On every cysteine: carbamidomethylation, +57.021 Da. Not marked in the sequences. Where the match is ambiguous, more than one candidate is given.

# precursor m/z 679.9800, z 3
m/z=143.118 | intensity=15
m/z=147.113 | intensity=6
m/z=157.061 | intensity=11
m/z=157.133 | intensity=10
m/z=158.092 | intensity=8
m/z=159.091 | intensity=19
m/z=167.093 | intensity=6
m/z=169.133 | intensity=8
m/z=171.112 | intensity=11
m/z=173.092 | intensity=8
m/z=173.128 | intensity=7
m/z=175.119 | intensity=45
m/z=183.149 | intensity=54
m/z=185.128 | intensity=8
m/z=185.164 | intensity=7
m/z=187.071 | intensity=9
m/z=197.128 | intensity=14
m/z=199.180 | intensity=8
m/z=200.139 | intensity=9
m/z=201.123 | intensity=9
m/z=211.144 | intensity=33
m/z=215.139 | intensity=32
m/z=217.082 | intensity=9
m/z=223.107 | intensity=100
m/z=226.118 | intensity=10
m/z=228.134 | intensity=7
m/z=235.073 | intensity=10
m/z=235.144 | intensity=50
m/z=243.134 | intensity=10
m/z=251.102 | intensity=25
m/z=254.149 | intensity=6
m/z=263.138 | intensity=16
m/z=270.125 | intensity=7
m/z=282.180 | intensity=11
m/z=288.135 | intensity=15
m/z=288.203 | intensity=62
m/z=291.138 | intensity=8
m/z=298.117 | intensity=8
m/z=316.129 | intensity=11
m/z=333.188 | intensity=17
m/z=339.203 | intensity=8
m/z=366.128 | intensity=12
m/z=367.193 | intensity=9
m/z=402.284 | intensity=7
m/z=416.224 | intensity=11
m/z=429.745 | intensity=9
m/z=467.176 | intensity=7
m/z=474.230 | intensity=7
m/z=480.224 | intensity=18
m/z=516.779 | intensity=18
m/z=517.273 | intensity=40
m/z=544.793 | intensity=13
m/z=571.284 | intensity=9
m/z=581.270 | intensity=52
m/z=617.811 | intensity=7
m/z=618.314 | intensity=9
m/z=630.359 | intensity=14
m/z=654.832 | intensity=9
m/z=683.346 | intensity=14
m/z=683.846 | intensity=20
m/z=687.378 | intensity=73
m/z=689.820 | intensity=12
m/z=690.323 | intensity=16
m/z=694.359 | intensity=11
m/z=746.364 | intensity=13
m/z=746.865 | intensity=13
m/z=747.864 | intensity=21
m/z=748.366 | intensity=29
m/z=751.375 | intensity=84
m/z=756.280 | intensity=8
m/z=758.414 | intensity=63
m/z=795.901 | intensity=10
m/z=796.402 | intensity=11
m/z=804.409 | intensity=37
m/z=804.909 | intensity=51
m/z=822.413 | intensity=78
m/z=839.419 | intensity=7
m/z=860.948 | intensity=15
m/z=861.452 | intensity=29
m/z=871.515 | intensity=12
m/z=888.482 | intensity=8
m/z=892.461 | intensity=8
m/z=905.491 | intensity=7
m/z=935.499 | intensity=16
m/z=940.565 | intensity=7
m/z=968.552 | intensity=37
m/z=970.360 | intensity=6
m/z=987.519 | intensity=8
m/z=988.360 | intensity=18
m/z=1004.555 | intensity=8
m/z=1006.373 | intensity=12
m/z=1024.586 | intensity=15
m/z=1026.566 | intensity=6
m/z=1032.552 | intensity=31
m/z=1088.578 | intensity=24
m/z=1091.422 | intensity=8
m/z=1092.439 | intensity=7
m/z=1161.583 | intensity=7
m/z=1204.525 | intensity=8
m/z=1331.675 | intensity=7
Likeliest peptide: SYDTSM[+15.9949]GFTPLAGLTM[+15.9949]GTR, 0.99
Chemical formula: C86H136N22O31S2; Matched intensity: 46%; Bond coverage: 12 of 18; Observed mass: 2036.918 Da; Residues the ladder does not order: S1-Y2, S5-T9, G17-T18
Fragment matches:
158.09 → y1-17
175.12 → y1
223.11 → a2
251.10 → b2
282.18 → int PLA
291.14 → y5^2
333.19 → y3
339.20 → int PLAG
366.13 → b3
416.22 → y4-64
467.18 → b4
480.22 → y4
516.78 → y10^2
517.27 → y5-64
581.27 → y5
630.36 → y6-64
687.38 → y7-64
694.36 → y6
751.38 → y7
758.41 → y8-64
804.41 → y8-18
822.41 → y8
935.50 → y9
968.55 → y10-64
988.36 → b9-18
1006.37 → b9
1032.55 → y10

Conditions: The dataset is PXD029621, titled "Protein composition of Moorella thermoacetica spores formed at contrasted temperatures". Sample: Moorella thermoacetica ATCC 39073. Sample conditions: strain: ATCC 39073; material: spores; treatment: sporulation at 55 °C; medium: meat liver agar; extract: total spore protein extract. Proteins were cut into peptides with trypsin. Peptides were fragmented with HCD and the spectra were recorded on Exactive Plus.